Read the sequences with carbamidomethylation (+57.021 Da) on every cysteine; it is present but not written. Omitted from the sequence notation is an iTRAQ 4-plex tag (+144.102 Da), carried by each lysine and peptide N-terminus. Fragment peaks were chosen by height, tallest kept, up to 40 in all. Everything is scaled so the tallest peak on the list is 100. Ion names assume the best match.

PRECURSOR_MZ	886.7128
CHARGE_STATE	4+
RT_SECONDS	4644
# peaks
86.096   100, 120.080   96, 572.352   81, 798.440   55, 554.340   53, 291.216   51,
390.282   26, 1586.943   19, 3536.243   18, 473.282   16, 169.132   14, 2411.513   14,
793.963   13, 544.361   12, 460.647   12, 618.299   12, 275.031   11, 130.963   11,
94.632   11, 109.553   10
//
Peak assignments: 291.216 y1+ +K, 390.282 y2+ +V, 473.282 b3+ +QLS, 572.352 b4+ +V, 798.440 b6+ +PE, 554.340 b4-H2O+, 86.096 immonium L/I, 120.080 immonium F
Peptide matches:
1) QLSVPEFISLPVGTVENQQGQDIDDNWVK - 60%
2) something else - 40%
Neutral mass: 3542.822 Da

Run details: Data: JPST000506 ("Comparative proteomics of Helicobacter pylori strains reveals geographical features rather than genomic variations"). Experimental condition: organism: Helicobacter pylori. Protease for the digest: trypsin.